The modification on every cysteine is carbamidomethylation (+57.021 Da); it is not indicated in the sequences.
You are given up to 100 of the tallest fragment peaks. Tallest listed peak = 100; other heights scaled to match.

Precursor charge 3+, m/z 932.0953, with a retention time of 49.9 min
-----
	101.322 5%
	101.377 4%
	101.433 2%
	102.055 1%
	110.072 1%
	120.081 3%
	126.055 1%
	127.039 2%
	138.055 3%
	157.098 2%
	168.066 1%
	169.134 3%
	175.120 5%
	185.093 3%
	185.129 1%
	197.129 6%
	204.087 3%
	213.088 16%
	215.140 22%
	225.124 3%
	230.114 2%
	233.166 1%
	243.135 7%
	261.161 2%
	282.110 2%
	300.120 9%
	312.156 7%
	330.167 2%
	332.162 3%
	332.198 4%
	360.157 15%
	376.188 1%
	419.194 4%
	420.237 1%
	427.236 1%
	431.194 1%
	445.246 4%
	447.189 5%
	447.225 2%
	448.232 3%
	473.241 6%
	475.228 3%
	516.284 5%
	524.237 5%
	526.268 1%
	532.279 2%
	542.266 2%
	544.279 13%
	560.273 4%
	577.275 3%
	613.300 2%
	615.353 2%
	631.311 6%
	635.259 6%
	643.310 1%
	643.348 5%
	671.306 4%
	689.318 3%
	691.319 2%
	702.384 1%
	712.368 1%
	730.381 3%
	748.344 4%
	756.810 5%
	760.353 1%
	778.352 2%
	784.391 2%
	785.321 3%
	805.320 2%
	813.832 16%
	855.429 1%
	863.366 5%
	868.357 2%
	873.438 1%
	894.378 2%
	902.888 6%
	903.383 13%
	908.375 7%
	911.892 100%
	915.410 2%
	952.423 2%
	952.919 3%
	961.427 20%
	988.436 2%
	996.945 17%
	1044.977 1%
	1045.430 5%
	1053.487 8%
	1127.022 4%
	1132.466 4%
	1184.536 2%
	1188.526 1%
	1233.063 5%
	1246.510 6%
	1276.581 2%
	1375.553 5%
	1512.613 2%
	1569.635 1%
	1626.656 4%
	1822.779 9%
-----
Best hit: EISPDFLAVPVGGHENSHCICGNER
Assignment confidence: 99%
Modified residues: only the fixed ones
Chemical formula: C117H180N36O40S2
Monoisotopic mass: 2793.2599 Da
Matched intensity: 85%
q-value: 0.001
Organism: Mus musculus
Observed mass: 2793.264 Da
Stretches of unproven order: E1-I2, G22-E24
Fragment matches:
- 911.892: y16²⁺
- 215.140: a2
- 961.427: y17²⁺
- 996.945: y18²⁺
- 813.832: y14²⁺
- 213.088: internal-PD
- 360.157: internal-PDF
- 544.279: internal-PDFLA
- 903.383: y16-NH3²⁺
- 300.120: internal-SPD
- 1822.779: y16
- 1053.487: y19²⁺
- 908.375: y7
- 243.135: b2
- 312.156: b3-H2O
- 473.241: internal-PDFL
- 635.259: y5
- 197.129: internal-VP
- 902.888: y16-H2O²⁺
- 1246.510: y10
- 1375.553: y11
- 1233.063: y22²⁺
- 175.120: y1
- 1045.430: y8
- 447.189: internal-SPDF
- 524.237: b5-H2O
- 756.810: y12²⁺
- 643.348: internal-PDFLAV
- 863.366: y15²⁺
- 1127.022: y20²⁺
- 671.306: b6-H2O
- 1132.466: y9
- 332.198: internal-FLA
- 748.344: y6
- 1626.656: y14
- 225.124: b2-H2O
- 185.093: internal-SP
- 785.321: y13²⁺
- 448.232: internal-PVGGH
- 475.228: y4
- 577.275: internal-PVGGHE
- 689.318: b6
- 169.134: internal-VP-CO
- 952.919: y17-NH3²⁺
- 120.081: immonium F
- 1184.536: y21²⁺
- 261.161: internal-FL
- 1276.581: y23²⁺
- 784.391: b7-H2O
- 330.167: b3
- 157.098: internal-VG
- 447.225: internal-DFLA
- 988.436: y18-NH3²⁺
- 805.320: y14-NH3²⁺
- 1512.613: y12
- 952.423: y17-H2O²⁺
- 282.110: internal-SPD-H2O
- 110.072: immonium H
- 376.188: internal-DFL
- 185.129: internal-LA
- 1569.635: y13
- 873.438: b8
- 855.429: b8-H2O
- 102.055: a1
- 233.166: internal-FL-CO
- 1044.977: y19-NH3²⁺

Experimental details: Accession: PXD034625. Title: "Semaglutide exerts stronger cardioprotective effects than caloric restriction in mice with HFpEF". The specimen is from Mus musculus. Experimental condition: material: blood plasma. The protease used was trypsin. Fragmented by HCD.